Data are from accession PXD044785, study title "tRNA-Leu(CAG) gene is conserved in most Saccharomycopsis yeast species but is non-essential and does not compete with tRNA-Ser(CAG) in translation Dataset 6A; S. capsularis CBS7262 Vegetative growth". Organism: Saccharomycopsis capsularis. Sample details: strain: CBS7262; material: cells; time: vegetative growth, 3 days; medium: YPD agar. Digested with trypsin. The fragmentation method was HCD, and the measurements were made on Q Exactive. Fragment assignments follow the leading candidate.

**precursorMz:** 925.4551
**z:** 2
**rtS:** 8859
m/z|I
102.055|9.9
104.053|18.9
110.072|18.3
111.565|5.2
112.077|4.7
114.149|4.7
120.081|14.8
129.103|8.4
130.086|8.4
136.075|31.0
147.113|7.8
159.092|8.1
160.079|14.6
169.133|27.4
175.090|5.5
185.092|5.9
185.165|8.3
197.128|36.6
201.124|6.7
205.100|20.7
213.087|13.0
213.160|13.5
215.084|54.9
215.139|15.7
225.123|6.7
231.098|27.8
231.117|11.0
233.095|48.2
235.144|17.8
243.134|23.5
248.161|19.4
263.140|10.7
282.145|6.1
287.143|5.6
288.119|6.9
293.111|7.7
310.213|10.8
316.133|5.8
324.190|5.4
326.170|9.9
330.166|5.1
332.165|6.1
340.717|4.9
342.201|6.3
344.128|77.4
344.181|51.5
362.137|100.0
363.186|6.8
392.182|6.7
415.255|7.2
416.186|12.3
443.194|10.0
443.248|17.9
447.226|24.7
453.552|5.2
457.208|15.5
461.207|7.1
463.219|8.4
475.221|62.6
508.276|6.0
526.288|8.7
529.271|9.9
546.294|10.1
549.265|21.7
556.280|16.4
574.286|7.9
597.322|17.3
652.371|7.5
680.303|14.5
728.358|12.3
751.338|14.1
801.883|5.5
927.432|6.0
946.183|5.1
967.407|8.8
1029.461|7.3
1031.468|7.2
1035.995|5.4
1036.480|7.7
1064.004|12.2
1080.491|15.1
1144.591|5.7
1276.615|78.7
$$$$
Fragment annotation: 147.113: y1; 248.161: y2; 363.186: y3; 549.265: y4; 680.303: y5; 751.338: y6; 967.407: y8; 1080.491: y9; 1276.615: y11; 233.095: b2; 362.137: b3; 475.221: b4; 574.286: b5; 129.103: y1-H2O; 130.086: y1-NH3; 215.084: b2-H2O; 344.128: b3-H2O; 457.208: b4-H2O; 556.280: b5-H2O; 205.100: a2; 447.226: a4; 546.294: a5; 169.133: int(VP-CO); 185.165: int(LV-CO); 197.128: int(VP); 201.124: int(LS); 213.087: int(TE-H2O); 213.160: int(LV); 215.139: int(EL-CO); 225.123: int(EL-H2O); 231.098: int(TE); 243.134: int(EL); 288.119: int(SEA); 310.213: int(LVP); 324.190: int(ELV-H2O); 326.170: int(TEL-H2O); 330.166: int(LSE); 342.201: int(ELV); 344.181: int(TEL); 443.248: int(TELV); 526.288: int(PVLSE); 597.322: int(PVLSEA); 102.055: imm. E; 104.053: imm. M; 159.092: imm. W
Putative IDs: {"MTELVPVLSEAMWDTK": "99%"}
Elemental formula: C82H132N18O26S2 | Precursor error: -2.4 ppm | Share of listed intensity explained: 75% | Cleavages seen: 12 of 15 | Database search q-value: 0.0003 | Protein: Translation elongation factor EF-3 (DASC09_002270, A0AAV5QDZ7) | Position in protein: 169-184